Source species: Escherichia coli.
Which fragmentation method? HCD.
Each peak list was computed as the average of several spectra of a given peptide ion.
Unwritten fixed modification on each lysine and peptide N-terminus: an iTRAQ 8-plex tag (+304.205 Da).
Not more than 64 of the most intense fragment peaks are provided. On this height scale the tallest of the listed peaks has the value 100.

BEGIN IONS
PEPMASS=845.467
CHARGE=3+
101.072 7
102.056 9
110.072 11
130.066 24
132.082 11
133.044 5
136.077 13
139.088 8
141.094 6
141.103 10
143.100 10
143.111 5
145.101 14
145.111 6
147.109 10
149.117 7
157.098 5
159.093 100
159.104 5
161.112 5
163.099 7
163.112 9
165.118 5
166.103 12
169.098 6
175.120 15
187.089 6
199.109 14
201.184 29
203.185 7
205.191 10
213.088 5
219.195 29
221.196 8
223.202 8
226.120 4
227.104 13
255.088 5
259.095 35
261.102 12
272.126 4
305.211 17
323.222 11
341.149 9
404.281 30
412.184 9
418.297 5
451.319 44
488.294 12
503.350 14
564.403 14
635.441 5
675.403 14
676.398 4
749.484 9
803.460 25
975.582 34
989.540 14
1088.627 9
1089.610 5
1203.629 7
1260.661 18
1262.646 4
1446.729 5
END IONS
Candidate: VVGDQWVDGWLPENALK (confidence 99%)
Elemental formula: C103[13C]14H180N28[15N]2O32; Calculated mass: 2533.3790 Da; Matched intensity: 52%
What each peak is: [(101.072, "Q immonium"), (102.056, "E immonium"), (157.098, "internal VG"), (159.093, "W immonium"), (199.109, "internal PE-CO"), (227.104, "internal PE"), (272.126, "internal VGD"), (305.211, "tag ion"), (341.149, "internal PEN"), (404.281, "b1"), (412.184, "internal PENA"), (451.319, "y1"), (488.294, "y6(2+)"), (503.350, "b2"), (564.403, "y2"), (635.441, "y3"), (675.403, "b4"), (676.398, "b4+i"), (749.484, "y4"), (803.460, "b5"), (975.582, "y6"), (989.540, "b6"), (1203.629, "b8"), (1260.661, "b9"), (1446.729, "b10")]